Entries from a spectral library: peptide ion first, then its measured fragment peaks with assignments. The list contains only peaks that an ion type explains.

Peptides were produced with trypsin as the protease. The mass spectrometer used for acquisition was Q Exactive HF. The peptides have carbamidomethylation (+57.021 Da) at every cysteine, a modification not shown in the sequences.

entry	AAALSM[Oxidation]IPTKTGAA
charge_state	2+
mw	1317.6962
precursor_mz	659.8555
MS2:
[143.081, 15] b2
[171.113, 2] internal PT-CO
[199.108, 4] internal PT
[214.118, 51] b3
[235.075, 4] internal SM[Oxidation]
[299.207, 7] a4
[327.202, 29] b4
[348.158, 10] internal LSM[Oxidation]
[428.250, 7] internal PTKT
[447.254, 6] y5
[543.258, 6] b6-H2O
[556.309, 19] internal PTKTGA
[561.270, 9] b6
[645.357, 100] y7
[674.357, 2] b7
[758.442, 14] y8
[905.479, 5] y9
[992.508, 24] y10
//
How sure: 99%